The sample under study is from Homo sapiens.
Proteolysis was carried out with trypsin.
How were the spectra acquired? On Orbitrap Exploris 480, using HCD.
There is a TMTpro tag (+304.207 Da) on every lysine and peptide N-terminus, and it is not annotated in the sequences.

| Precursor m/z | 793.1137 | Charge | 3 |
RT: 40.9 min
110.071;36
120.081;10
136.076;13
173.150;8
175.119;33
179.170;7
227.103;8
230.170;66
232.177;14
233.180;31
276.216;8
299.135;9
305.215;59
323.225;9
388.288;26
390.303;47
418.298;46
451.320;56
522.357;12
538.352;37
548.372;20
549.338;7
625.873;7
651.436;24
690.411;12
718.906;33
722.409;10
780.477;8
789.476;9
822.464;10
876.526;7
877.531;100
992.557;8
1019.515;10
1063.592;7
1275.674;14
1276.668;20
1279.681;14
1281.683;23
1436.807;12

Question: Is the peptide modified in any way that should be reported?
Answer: Reportable modification: yes; oxidation on M5.

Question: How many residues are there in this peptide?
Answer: 13 residues.

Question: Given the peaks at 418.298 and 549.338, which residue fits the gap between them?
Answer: Subtraction gives 131.040, which matches the residue mass of methionine (M) (131.040).

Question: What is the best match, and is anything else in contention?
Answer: IMGKM[Oxidation]EADPELSK
Reliability: 0.95

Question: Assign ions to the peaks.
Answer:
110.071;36 ?
120.081;10 ?
136.076;13 ?
173.150;8 ?
175.119;33 ?
179.170;7 ?
227.103;8 ?
230.170;66 ?
232.177;14 ?
233.180;31 ?
276.216;8 ?
299.135;9 ?
305.215;59 whole tag
323.225;9 ?
388.288;26 ?
390.303;47 a1
418.298;46 b1
451.320;56 y1
522.357;12 ?
538.352;37 y2
548.372;20 ?
549.338;7 b2
625.873;7 ?
651.436;24 y3
690.411;12 ?
718.906;33 ?
722.409;10 ?
780.477;8 y4
789.476;9 ?
822.464;10 ?
876.526;7 ?
877.531;100 y5
992.557;8 y6
1019.515;10 ?
1063.592;7 y7
1275.674;14 y9-CH4SO
1276.668;20 y9-CH4SO M+1
1279.681;14 ?
1281.683;23 ?
1436.807;12 b8-CH4SO

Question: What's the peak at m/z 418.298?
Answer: m/z 418.298 is labelled b1, which refers to the first residue (I), charge 1+.

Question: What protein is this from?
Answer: U5 small nuclear ribonucleoprotein 200 kDa helicase (SNRNP200, O75643), residues 346 to 358.

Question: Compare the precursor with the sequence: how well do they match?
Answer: The theoretical value, m/z 793.1144, yields a relative error of -0.9 ppm.

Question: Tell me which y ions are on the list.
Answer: y1, y2, y3, y4, y5, y6 and y7.